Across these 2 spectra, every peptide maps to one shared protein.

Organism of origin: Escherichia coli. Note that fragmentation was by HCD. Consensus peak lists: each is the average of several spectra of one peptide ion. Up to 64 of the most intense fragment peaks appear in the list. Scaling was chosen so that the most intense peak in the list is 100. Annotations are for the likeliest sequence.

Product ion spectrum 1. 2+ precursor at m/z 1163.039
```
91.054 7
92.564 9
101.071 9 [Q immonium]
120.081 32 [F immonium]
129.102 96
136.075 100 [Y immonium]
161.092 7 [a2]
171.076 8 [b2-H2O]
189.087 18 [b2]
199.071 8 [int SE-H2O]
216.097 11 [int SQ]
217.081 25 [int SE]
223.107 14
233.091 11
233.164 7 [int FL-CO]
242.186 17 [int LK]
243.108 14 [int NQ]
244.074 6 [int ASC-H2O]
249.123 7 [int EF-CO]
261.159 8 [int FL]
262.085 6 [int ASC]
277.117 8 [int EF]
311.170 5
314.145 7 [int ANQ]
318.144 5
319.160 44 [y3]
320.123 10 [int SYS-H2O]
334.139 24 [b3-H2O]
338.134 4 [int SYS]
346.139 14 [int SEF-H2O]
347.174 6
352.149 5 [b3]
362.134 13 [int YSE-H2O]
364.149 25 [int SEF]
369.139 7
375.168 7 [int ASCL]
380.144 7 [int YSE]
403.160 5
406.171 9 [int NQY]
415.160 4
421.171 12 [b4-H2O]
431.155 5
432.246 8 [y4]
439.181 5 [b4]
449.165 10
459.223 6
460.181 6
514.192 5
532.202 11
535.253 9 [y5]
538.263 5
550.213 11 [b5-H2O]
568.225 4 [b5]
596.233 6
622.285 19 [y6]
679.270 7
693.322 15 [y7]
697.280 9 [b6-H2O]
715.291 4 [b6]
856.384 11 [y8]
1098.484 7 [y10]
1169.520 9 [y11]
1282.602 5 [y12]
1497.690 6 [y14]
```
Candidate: TSYSEFLSQLANQYASCLKGD 0.99

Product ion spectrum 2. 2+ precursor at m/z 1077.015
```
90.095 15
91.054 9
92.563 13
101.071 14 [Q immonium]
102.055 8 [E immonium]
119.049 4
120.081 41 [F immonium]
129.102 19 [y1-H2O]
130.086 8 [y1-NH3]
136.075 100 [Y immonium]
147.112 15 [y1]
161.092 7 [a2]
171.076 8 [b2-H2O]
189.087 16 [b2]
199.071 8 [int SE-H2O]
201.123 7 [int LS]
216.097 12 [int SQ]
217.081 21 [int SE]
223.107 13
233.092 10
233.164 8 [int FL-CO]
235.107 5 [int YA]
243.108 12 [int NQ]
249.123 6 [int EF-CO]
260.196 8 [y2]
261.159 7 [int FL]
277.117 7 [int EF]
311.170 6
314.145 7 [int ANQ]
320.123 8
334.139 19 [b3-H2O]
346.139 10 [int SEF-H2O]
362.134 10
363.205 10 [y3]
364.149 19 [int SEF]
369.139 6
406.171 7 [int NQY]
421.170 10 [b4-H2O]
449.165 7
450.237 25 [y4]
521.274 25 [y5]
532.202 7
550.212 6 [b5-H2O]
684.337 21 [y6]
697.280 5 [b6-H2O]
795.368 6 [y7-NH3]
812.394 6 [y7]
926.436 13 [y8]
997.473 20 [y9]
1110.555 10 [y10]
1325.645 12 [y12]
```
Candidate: TSYSEFLSQLANQYASCLK 0.99

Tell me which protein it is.
High-affinity zinc uptake system protein ZnuA (znuA, P39172).

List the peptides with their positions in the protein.
TSYSEFLSQLANQYASCLK (290-308), TSYSEFLSQLANQYASCLKGD (290-310).

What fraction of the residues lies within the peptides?
Sequence coverage: 21/310 residues, 7%.